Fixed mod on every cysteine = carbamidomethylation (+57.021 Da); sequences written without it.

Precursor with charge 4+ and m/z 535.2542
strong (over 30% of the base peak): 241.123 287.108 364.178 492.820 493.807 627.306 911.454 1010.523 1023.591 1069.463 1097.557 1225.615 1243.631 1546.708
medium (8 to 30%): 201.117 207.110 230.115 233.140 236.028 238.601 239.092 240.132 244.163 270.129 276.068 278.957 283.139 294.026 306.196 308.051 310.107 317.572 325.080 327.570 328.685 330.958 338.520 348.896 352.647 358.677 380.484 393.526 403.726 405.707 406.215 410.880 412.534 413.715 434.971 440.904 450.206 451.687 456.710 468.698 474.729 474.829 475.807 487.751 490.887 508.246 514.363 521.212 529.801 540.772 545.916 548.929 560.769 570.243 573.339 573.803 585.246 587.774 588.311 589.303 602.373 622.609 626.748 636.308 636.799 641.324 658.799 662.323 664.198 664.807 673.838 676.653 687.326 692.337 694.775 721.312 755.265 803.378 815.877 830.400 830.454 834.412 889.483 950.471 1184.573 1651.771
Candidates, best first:
1) RMPPRGTDVSSSEQDNSFK - 85%
2) other - 15%
Modified residues: none | Elemental formula: C87H140N28O33S | Calculated mass: 2136.9858 Da | Precursor mass error: +0.9 ppm | Explained intensity: 15% | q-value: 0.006 | Observed mass: 2136.988 Da | Residues whose order the peaks leave open: R1-D8, E13-K19
Marked peaks: [(540.772, "b10-NH3++"), (627.306, "b12-H2O++"), (636.308, "b12++"), (721.312, "y6-NH3"), (911.454, "b8"), (1010.523, "b9"), (1097.557, "b10")]

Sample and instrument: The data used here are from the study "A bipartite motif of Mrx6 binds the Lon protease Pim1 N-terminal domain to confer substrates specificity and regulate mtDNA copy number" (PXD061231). The sample material stems from Saccharomyces cerevisiae. Recorded for this sample: material: mitochondria. The digesting enzyme was trypsin. Instrument | impact II. The software merged each recognised isotope cluster into one peak at charge 1.